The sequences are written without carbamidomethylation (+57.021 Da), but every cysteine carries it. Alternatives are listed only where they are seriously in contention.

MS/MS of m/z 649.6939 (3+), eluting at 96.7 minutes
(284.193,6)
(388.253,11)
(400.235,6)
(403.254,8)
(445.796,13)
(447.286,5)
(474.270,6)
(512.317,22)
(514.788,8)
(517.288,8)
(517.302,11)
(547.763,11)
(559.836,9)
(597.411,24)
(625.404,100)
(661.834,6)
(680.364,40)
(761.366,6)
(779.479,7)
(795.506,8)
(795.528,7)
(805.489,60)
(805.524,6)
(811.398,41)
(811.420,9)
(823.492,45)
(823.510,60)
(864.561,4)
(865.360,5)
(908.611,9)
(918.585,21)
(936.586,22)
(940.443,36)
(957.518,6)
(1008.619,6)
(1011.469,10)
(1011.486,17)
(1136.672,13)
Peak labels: 388.25 [y3], 403.25 [b7-H2O 2+], 512.32 [b4], 517.30 [y4], 559.84 [b10-H2O 2+], 597.41 [a5], 625.40 [b5], 661.83 [y11 2+], 680.36 [y5], 795.51 [a7], 805.49 [b7-H2O], 811.40 [y6], 823.51 [b7], 918.59 [b8-H2O], 936.59 [b8], 940.44 [y7], 1011.49 [y8], 1136.67 [b10]
Interpretation: RLELLPTIAEMYEQLK
Assignment confidence: secure, 99%
Calculated mass: 1946.0547 Da; Intensity explained: 73%

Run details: Proteolysis was carried out with trypsin. Run on timsTOF HT.